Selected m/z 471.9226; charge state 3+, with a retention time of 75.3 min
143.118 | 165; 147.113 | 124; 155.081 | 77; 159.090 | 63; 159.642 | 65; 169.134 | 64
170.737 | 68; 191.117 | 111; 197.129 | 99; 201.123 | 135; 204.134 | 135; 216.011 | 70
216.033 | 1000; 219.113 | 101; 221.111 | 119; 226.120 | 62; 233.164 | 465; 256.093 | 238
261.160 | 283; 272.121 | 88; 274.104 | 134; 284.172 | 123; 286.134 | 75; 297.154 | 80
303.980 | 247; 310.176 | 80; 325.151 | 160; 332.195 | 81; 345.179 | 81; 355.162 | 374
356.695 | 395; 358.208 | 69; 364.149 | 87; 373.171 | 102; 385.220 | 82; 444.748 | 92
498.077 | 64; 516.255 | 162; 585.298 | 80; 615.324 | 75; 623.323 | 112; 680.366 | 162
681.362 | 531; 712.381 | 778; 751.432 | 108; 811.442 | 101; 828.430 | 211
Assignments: 147.113 is y1+ | 272.121 is b3+ | 284.172 is y2+ | 325.151 is b4-H2O+ | 332.195 is internal-AFL | 356.695 is y6++ | 385.220 is y3+ | 516.255 is y4+ | 585.298 is b6-H2O+ | 615.324 is y5+ | 712.381 is y6+ | 811.442 is y7+
Best hit: EAAAFLVPVMTHK, probability 0.99
Formula: C65H104N16O17S; Matched intensity: 28%; Protein's organism: Bos taurus; Precursor neutral mass: 1412.746 Da; Order not shown by the fragments: E1-A3, A4-L6

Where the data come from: The analysed material came from Bos taurus. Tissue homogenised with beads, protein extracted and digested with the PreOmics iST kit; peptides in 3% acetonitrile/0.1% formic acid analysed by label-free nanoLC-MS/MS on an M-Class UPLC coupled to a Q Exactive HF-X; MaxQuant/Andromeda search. Sample details: material: hypothalamic arcuate nucleus. The proteins were cleaved with trypsin. MS2 fragmentation method: HCD.